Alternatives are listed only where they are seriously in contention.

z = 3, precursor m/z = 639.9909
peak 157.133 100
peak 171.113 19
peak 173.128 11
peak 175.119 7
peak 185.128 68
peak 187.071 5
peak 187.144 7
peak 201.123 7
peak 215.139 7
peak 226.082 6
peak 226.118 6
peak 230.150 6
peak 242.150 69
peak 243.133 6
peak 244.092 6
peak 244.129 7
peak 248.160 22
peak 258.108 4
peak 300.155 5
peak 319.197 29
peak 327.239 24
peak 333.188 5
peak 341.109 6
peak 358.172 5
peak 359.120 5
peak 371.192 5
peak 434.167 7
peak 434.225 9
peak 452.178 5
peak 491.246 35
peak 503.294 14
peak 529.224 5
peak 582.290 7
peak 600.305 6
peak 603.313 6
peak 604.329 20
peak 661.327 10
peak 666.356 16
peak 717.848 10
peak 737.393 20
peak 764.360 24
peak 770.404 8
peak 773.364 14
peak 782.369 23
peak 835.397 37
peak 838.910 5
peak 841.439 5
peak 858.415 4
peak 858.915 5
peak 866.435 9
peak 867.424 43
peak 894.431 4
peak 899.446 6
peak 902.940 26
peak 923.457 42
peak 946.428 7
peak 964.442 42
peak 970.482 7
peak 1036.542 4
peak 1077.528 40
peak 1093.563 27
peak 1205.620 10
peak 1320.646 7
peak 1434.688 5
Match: LAGIENDKLEAC(+57.02)LGDATK [0.99]
Mods: carbamidomethylation on C12
Share of listed intensity explained: 74%
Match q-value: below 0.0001
Species: Ruegeria pomeroyi
Order not shown by the fragments: T17-K18
Fragment matches:
mz,ion
157.13,a2
242.15,b3
185.13,b2
867.42,y16++
964.44,y9
1077.53,y10
835.40,y8
491.25,y5
319.20,y3
902.94,y17++
764.36,y7
782.37,y14++
248.16,y2
604.33,y6
171.11,int(GI)
773.36,y14-H2O++
717.85,y13++
1205.62,y11
434.23,y4
946.43,y9-H2O
244.13,int(DK)
215.14,int(IE-CO)
1320.65,y12
244.09,int(EN)
603.31,y11++
226.08,int(EN-H2O)
341.11,int(END-H2O)
243.13,int(IE)
230.15,y2-H2O
300.16,int(GIE)
359.12,int(END)
358.17,int(NDK)
858.92,y16-NH3++
1434.69,y13
187.07,int(DA)
371.19,int(AGIE)
841.44,b8
838.91,y15++
894.43,y17-NH3++
858.42,y16-H2O++

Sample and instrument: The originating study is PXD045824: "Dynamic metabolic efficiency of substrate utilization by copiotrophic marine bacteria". The study's record names Alteromonas macleodii and Ruegeria pomeroyi DSS-3. Recorded for this sample: strain: DSS-3; material: cells; medium: glucose + acetate. The proteins had been digested by trypsin. Data were collected on Orbitrap Fusion.